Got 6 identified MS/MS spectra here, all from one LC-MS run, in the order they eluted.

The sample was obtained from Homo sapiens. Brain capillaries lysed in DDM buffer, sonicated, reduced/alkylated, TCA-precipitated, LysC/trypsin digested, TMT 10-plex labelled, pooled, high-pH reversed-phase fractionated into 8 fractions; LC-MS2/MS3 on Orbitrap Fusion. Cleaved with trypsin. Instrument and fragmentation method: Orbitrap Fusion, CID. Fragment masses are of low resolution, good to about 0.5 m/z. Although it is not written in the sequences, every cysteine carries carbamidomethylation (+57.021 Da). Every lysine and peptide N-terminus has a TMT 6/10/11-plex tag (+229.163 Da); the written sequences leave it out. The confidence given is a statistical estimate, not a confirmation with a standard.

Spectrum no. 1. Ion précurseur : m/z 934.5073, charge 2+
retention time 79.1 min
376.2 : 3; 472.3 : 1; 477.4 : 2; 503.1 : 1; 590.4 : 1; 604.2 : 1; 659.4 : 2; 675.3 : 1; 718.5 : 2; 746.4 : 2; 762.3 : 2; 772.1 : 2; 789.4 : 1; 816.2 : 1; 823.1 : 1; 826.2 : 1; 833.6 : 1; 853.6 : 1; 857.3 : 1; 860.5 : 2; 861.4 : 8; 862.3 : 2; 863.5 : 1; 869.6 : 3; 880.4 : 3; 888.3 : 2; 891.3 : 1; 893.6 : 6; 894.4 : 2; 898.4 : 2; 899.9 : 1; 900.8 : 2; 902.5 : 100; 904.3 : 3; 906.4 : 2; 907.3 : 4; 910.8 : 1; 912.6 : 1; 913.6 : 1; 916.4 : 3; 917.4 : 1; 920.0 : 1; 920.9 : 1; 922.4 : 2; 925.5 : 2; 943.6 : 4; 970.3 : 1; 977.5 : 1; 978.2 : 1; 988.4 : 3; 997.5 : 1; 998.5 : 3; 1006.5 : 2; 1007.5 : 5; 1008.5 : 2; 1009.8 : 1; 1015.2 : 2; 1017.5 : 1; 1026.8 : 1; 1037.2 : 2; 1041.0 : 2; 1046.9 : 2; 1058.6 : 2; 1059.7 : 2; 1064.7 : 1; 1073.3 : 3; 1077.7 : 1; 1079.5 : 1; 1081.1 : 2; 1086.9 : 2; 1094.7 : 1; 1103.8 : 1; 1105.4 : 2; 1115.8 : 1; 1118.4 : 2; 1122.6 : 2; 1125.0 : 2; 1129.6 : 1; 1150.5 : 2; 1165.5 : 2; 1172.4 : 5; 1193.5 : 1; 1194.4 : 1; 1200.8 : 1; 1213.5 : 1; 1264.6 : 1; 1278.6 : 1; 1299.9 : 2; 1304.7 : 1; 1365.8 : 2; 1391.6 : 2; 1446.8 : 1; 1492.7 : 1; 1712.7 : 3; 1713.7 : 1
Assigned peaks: [(861.4, "b6"), (1007.5, "y7"), (376.2, "y1"), (477.4, "y2"), (925.5, "precursor-H2O++"), (1150.5, "b9"), (718.5, "y4"), (1391.6, "b11"), (746.4, "b5"), (862.3, "b6 13C")]
Peptide: SWTAADM(+15.99)AAQITK - fairly high, 90%
Chemical formula: C76[13C]8H136N18[15N]2O25S; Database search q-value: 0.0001

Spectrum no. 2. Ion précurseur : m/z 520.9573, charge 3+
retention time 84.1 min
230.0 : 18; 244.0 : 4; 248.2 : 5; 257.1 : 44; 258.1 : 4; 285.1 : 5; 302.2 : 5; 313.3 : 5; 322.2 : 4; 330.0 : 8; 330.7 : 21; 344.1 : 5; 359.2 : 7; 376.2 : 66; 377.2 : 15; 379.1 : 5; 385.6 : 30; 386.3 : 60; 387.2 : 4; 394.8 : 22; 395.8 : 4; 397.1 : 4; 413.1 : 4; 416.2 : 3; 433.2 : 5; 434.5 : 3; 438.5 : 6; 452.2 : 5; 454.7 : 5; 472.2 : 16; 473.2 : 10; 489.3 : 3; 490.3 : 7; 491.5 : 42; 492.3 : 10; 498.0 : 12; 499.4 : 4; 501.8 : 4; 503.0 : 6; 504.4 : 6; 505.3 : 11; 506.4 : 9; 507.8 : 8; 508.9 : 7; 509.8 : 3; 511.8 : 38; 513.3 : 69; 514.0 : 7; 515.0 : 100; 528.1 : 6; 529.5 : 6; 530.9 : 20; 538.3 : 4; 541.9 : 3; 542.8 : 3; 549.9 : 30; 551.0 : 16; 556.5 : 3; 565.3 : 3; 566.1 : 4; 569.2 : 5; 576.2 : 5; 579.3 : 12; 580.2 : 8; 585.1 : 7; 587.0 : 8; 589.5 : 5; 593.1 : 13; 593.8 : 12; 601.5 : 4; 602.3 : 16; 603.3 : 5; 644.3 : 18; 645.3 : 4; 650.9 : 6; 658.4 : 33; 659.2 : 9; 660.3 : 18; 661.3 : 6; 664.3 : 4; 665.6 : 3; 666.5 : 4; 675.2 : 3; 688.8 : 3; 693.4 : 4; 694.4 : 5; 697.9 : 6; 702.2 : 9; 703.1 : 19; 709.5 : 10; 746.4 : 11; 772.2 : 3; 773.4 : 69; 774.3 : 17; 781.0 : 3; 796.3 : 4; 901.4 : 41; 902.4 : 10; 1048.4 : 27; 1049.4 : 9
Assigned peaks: [(515.0, "precursor-H2O+++"), (773.4, "b4"), (513.3, "y2"), (376.2, "y1"), (257.1, "y2++"), (901.4, "b5"), (658.4, "b3"), (1048.4, "b6"), (394.8, "y4++"), (330.7, "y3++"), (660.3, "y3"), (774.3, "b4 13C"), (472.2, "b2"), (602.3, "y7++"), (377.2, "y1 13C"), (902.4, "b5 13C"), (1049.4, "b6 13C"), (659.2, "b3 13C"), (661.3, "y3 13C"), (452.2, "y5++")]
Peptide: ELWDQFHK - high, 99%
Chemical formula: C68[13C]8H111N15[15N]2O18; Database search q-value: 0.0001

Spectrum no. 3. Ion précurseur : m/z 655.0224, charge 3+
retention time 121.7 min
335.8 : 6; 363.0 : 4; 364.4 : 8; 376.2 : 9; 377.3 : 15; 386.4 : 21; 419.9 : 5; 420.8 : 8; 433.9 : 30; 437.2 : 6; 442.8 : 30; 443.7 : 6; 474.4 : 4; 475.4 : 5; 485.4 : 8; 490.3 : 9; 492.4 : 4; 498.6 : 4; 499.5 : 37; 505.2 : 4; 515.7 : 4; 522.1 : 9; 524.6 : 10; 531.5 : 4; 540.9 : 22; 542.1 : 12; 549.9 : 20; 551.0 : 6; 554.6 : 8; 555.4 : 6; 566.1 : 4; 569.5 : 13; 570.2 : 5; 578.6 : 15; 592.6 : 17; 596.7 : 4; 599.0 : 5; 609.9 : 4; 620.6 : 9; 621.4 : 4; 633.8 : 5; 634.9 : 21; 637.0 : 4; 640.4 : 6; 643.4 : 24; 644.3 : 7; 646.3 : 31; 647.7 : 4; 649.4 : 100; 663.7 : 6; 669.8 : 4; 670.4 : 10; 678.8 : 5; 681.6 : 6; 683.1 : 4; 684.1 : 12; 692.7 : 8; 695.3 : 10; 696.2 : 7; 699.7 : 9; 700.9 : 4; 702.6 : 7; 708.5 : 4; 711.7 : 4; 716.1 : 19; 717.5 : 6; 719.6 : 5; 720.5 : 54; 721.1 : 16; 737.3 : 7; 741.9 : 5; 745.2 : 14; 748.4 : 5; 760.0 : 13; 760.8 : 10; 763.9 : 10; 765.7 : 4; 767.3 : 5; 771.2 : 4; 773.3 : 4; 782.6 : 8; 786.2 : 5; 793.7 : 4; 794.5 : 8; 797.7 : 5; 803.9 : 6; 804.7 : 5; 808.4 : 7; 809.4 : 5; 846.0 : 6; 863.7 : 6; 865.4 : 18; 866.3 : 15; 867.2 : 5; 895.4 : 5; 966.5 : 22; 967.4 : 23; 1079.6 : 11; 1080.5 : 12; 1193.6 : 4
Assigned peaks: [(649.4, "precursor-H2O+++"), (499.5, "b7++"), (442.8, "b6++"), (966.5, "y8"), (634.9, "b10++"), (386.4, "b5++"), (549.9, "b8++"), (716.1, "y12++"), (865.4, "y7"), (578.6, "b9++"), (569.5, "b9-H2O++"), (1079.6, "y9"), (695.3, "y5"), (670.4, "b4"), (763.9, "b12++"), (699.7, "b11++"), (490.3, "b7-H2O++"), (808.4, "y6"), (437.2, "y3")]
Peptide: MATHTLITGLEEYVR - high, 99%
Chemical formula: C84[13C]4H144N21[15N]O26S; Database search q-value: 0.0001; Protein match: Large proline-rich protein BAG6 (BAG6, P46379)

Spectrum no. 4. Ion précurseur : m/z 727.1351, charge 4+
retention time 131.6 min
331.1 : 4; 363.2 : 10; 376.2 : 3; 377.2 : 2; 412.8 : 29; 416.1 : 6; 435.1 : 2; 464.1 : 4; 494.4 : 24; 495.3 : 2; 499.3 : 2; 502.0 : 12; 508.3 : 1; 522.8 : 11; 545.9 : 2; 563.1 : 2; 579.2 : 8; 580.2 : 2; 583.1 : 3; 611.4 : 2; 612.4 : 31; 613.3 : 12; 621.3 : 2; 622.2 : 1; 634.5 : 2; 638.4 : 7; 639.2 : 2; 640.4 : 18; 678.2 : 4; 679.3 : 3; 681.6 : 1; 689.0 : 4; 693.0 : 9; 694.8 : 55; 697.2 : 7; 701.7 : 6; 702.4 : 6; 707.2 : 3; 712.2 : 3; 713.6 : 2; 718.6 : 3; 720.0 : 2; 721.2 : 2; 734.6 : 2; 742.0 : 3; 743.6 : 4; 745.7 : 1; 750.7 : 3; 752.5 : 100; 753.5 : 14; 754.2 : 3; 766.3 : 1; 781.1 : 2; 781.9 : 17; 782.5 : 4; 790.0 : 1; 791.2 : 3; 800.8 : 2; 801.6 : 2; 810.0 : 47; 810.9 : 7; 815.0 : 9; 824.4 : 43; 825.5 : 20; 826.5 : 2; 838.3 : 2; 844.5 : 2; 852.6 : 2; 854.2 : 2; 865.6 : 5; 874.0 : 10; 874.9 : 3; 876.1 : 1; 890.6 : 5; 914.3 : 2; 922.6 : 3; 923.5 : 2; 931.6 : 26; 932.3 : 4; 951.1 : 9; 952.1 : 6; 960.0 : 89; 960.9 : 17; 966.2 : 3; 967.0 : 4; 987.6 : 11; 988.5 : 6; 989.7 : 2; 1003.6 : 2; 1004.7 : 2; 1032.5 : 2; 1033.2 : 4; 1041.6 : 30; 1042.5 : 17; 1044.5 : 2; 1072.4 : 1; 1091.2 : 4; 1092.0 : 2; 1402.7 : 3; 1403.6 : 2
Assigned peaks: [(752.5, "y11++"), (960.0, "y15++"), (694.8, "y16+++"), (810.0, "y12++"), (824.4, "b6"), (612.4, "b4"), (1041.6, "y16++"), (412.8, "b6++"), (931.6, "y14++"), (494.4, "b7++"), (825.5, "b6 13C"), (640.4, "y15+++"), (613.3, "b4 13C"), (502.0, "y11+++"), (987.6, "b7"), (522.8, "b8++"), (363.2, "b5++"), (874.0, "y13++"), (951.1, "y15-H2O++"), (693.0, "b11-H2O++"), (638.4, "y9++"), (988.5, "b7 13C"), (1091.2, "y17++"), (331.1, "b1"), (1402.7, "b11"), (376.2, "y1"), (545.9, "y7++"), (499.3, "b3"), (1403.6, "b11 13C")]
Peptide: TPALIVYGDQDPMGQTSFEHLK - high, 99%
Chemical formula: C125[13C]8H207N29[15N]2O39S; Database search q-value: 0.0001; Protein match: Putative protein-lysine deacylase ABHD14B (ABHD14B, Q96IU4)

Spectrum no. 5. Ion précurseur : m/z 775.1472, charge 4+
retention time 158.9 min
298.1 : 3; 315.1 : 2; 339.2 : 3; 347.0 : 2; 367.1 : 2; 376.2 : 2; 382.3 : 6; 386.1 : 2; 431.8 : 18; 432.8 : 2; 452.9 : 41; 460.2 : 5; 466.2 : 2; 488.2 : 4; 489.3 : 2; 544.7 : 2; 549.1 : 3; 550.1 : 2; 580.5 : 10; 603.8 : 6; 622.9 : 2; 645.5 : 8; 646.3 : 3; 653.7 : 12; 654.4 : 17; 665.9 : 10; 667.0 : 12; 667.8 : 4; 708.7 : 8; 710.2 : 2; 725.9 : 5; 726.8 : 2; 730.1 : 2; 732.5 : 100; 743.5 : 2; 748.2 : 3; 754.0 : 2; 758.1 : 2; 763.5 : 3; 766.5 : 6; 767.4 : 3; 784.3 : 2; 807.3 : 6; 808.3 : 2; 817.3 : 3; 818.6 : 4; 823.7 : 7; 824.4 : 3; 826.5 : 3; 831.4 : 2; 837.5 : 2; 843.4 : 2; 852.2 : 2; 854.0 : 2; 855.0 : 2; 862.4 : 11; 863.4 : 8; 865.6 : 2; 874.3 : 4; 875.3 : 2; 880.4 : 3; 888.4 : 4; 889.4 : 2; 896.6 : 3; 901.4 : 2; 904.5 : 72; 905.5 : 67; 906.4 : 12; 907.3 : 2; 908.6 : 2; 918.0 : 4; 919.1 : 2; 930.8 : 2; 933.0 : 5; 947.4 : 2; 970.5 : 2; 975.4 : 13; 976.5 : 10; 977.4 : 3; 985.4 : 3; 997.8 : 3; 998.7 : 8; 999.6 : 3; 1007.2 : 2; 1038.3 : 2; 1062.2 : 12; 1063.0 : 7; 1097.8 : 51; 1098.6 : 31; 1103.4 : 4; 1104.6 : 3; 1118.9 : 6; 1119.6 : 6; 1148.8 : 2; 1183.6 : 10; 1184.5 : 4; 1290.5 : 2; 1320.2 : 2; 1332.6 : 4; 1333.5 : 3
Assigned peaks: [(904.5, "y8"), (1097.8, "b17++"), (452.9, "y8++"), (431.8, "b6++"), (975.4, "y9"), (653.7, "b10++"), (1062.2, "b16++"), (862.4, "b6"), (976.5, "y9 13C"), (580.5, "b9++"), (645.5, "y11++"), (807.3, "y7"), (460.2, "y4"), (1103.4, "y10"), (1104.6, "y10 13C"), (763.5, "b5"), (339.2, "a1"), (466.2, "b2"), (710.2, "y6"), (808.3, "y7 13C")]
Peptide: HVPEAVPEAFPELYWQAPPSYLGDR - high, 99%
Chemical formula: C143[13C]4H210N33[15N]O40; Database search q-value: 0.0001; Protein match: Laminin subunit alpha-5 (LAMA5, O15230)

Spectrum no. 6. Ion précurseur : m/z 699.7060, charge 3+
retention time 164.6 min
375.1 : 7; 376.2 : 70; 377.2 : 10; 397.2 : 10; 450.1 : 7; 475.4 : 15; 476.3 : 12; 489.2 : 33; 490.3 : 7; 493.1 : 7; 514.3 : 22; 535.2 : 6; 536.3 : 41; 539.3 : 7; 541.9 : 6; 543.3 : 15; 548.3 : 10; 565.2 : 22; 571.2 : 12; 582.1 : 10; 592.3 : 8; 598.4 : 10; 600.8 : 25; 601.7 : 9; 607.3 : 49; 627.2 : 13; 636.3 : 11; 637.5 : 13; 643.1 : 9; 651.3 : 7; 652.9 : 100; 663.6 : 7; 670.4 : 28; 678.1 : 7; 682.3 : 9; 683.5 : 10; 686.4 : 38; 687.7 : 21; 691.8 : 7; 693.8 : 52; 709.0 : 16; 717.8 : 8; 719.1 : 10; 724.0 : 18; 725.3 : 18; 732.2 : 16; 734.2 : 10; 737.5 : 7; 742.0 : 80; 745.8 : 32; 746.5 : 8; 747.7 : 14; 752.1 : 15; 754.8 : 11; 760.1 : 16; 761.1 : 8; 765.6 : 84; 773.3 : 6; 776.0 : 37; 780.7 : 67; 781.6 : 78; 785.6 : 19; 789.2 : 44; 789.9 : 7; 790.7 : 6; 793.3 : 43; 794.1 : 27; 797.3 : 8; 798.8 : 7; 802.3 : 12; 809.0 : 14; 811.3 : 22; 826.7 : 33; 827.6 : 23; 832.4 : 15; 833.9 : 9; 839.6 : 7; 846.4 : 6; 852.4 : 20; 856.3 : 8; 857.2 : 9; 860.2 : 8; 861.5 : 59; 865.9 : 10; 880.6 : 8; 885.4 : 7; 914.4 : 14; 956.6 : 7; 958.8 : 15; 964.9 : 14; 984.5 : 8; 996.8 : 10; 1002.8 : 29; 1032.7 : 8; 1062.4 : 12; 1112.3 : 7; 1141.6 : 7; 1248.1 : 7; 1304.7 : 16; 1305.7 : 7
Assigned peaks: [(652.9, "b9++"), (781.6, "b11++"), (376.2, "y1"), (861.5, "b12++"), (693.8, "precursor-H2O+++"), (607.3, "y3"), (793.3, "y4"), (536.3, "y2"), (745.8, "b10++"), (794.1, "y4 13C"), (514.3, "b7++"), (1304.7, "b9"), (914.4, "b6"), (571.2, "b8++"), (377.2, "y1 13C"), (397.2, "y4++"), (592.3, "y7++"), (1305.7, "b9 13C"), (956.6, "y5"), (1141.6, "b8"), (539.3, "b3-H2O")]
Peptide: LVDVEELNYWACK - fairly high, 90%
Chemical formula: C90[13C]8H151N19[15N]2O27S; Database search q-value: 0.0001; Protein match: Long-chain-fatty-acid--CoA ligase 6 (ACSL6, Q9UKU0)